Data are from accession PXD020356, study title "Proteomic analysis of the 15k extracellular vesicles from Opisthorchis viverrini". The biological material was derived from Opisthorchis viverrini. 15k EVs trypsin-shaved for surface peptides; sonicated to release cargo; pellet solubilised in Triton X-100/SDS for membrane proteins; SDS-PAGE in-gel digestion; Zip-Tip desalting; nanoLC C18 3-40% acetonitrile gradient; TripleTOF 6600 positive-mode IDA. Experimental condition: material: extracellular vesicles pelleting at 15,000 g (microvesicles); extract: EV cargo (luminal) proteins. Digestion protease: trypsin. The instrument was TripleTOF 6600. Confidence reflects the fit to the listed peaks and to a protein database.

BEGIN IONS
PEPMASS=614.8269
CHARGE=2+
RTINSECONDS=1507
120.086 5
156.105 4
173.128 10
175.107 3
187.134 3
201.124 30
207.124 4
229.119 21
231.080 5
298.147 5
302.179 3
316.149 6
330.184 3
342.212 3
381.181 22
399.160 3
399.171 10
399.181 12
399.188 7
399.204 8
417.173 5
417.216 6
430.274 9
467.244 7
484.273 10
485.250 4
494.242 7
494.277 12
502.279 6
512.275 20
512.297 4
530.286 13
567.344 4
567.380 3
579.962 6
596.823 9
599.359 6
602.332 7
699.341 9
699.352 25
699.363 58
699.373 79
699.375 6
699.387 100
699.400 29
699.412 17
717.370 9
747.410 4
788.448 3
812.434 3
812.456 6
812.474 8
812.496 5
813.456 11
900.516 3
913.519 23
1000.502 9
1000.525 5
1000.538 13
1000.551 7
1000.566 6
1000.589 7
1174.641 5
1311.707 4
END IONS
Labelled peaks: 430.274 (y4), 602.332 (y6 +GD), 699.375 (y7 +P), 812.456 (y8 +L), 913.519 (y9 +T), 1000.538 (y10 +S), 229.119 (b2 +DL), 316.149 (b3 +S), 530.286 (b5 +TL), 342.212 (y3-NH3), 399.188 (b4-H2O), 512.275 (b5-H2O), 201.124 (a2)
Rank 1: DLSTLPGDAALR (99%)
Molecular formula: C52H89N15O19 | Theoretical neutral mass: 1227.6459 Da | Precursor error: -5.4 ppm | Backbone bonds with an ion: 6 of 11 | Order taken from the database: D1-L2, G7-D8, A9-R12